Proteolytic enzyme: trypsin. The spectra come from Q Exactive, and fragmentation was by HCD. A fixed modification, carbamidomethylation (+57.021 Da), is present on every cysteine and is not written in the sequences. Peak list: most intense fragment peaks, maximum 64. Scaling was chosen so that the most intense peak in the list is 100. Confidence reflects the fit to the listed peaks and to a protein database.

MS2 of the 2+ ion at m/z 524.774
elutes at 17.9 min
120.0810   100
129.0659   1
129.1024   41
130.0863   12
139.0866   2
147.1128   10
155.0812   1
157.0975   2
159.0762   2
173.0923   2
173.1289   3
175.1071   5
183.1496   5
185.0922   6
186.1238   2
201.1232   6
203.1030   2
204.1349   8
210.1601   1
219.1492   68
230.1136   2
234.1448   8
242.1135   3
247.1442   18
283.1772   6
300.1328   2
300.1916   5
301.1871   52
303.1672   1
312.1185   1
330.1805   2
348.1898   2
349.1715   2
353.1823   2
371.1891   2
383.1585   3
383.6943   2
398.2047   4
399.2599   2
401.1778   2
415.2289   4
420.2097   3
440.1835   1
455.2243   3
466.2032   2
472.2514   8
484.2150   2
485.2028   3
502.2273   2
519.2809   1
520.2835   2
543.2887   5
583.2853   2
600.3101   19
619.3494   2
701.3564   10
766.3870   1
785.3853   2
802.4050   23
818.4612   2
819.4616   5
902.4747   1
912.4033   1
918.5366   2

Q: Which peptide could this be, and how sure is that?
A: FVTTGAGNPGK
Probability: 99%

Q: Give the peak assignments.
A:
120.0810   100 imm(F)
129.0659   1 GA internal
129.1024   41 y1-H2O
130.0863   12 y1-NH3
139.0866   2 ?
147.1128   10 y1
155.0812   1 PG internal
157.0975   2 ?
159.0762   2 TG internal
173.0923   2 ?
173.1289   3 VT-CO internal
175.1071   5 TT-CO internal
183.1496   5 ?
185.0922   6 TT-H2O internal
186.1238   2 y2-H2O
201.1232   6 VT internal
203.1030   2 TT internal
204.1349   8 y2
210.1601   1 ?
219.1492   68 a2
230.1136   2 TGA internal
234.1448   8 ?
242.1135   3 ?
247.1442   18 b2
283.1772   6 y3-H2O
300.1328   2 GAGN internal
300.1916   5 ?
301.1871   52 y3
303.1672   1 ?
312.1185   1 ?
330.1805   2 b3-H2O
348.1898   2 b3
349.1715   2 ?
353.1823   2 ?
371.1891   2 ?
383.1585   3 ?
383.6943   2 ?
398.2047   4 y4-NH3
399.2599   2 ?
401.1778   2 ?
415.2289   4 y4
420.2097   3 ?
440.1835   1 ?
455.2243   3 y5-NH3
466.2032   2 ?
472.2514   8 y5
484.2150   2 ?
485.2028   3 ?
502.2273   2 ?
519.2809   1 ?
520.2835   2 ?
543.2887   5 y6
583.2853   2 y7-NH3
600.3101   19 y7
619.3494   2 ?
701.3564   10 y8
766.3870   1 ?
785.3853   2 y9-NH3
802.4050   23 y9
818.4612   2 ?
819.4616   5 ?
902.4747   1 ?
912.4033   1 ?
918.5366   2 ?

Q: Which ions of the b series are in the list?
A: b2 and b3.